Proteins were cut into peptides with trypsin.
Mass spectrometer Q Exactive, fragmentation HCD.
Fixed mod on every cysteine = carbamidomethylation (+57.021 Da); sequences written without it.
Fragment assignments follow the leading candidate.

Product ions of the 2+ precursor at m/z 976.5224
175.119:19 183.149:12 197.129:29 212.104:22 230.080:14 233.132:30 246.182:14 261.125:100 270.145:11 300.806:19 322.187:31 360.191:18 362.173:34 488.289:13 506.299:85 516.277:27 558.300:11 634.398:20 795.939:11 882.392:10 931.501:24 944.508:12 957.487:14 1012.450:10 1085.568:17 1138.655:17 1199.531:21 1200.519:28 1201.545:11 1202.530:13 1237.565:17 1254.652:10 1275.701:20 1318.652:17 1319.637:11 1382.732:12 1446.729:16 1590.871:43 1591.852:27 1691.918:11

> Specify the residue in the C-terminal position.
Lysine, symbol K.

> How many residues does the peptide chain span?
Residues: 16.

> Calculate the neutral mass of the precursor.
1951.030 Da, found by subtracting 1.00728 from the m/z and multiplying the difference by 2.

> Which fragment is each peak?
246.182 -> y2 +VK; 506.299 -> y4 +PY; 634.398 -> y5 +K; 1138.655 -> y9; 1275.701 -> y10 +H; 1590.871 -> y13 +PAF; 795.939 -> y13(2+); 1691.918 -> y14 +T; 261.125 -> b2 +M(ox)L; 362.173 -> b3 +T; 1318.652 -> b11; 1446.729 -> b12 +K; 488.289 -> y4-18; 197.129 -> b2-64; 1254.652 -> b11-64; 233.132 -> a2; 270.145 -> int(TPA); 360.191 -> int(PYV)

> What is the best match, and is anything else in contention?
- M(ox)LTPAFHYDILKPYVK - 99%

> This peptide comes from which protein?
Cytochrome P450 4A2 (Cyp4a2, P20816), residues 139 to 154; it is shared, with other genes numbering 2.